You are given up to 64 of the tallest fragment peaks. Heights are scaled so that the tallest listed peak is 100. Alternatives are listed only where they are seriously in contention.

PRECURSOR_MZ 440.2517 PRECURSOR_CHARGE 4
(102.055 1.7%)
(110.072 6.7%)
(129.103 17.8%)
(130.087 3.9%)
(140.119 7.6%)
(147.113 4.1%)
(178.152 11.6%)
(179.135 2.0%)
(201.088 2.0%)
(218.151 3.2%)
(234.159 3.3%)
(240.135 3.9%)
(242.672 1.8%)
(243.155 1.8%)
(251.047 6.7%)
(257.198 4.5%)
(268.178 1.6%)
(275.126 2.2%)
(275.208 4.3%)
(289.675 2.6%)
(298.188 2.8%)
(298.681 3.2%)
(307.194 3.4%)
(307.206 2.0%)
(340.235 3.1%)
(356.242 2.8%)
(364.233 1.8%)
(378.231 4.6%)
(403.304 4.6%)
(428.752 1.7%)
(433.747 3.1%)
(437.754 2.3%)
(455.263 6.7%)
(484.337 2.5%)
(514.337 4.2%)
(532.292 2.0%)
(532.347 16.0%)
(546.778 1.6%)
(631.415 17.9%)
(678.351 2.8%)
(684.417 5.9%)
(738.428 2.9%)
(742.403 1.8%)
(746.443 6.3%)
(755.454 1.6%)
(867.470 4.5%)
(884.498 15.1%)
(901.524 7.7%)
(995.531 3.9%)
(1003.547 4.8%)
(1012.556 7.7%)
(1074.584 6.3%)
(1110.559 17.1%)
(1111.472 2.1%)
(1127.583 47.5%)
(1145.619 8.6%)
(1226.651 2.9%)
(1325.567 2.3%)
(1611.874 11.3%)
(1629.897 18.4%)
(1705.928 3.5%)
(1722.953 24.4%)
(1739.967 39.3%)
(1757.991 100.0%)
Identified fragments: y1 +K 147.113; y2 +K 275.208; y3 +K 403.304; y4 +E 532.347; y5 +V 631.415; y6 +D 746.443; y7++ +Q 437.754; y8 +E 1003.547; y9 +A 1074.584; y10 +A 1145.619; y14 1629.897; b3 +KRA 356.242; b4 +K 484.337; b4++ 242.672; b5++ +E 307.194; b6 +A 684.417; b7 +A 755.454; b7++ 378.231; b8 +E 884.498; b9 +Q 1012.556; b10 +D 1127.583; b11 +V 1226.651; b12++ +E 678.351; b13++ +K 742.403; b14 +K 1611.874; y1-H2O 129.103; y1-NH3 130.087; y2-H2O 257.198; y4-H2O 514.337; y5-H2O++ 307.206; y7-H2O++ 428.752; b2-NH3 268.178; b4-NH3++ 234.159; b5-H2O++ 298.188; b5-NH3++ 298.681; b7-NH3 738.428; b8-NH3 867.470; b8-H2O++ 433.747; b9-NH3 995.531; b10-NH3 1110.559; p 1757.991; EA internal 201.088; imm(E) 102.055
Possible identities: {"KRAKEAAEQDVEKKK": "99%"}
Mods: none
Molecular formula: C74H132N24O25
Calculated mass: 1756.9795 Da
Intensity explained: 73%
Backbone bonds with an ion: 13 of 14
Source protein: Large ribosomal subunit protein eL13 (RPL13, P26373)
Protein positions: 197-211
Precursor neutral mass: 1756.978 Da
Order not shown by the fragments: R2-A3

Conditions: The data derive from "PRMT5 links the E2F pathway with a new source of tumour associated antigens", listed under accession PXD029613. The sample derives from Homo sapiens. Immunopeptidomics of HLA class I peptides from HCT116 colon cancer cells treated with the PRMT5 inhibitor T1-44 or DMSO vehicle. The aim is to find retained-intron-derived peptides presented on MHC class I after PRMT5 inhibition. Recorded for this sample: strain: HCT116; material: colon cancer cells. No protease was added before measurement. Instrument = Orbitrap Fusion Lumos.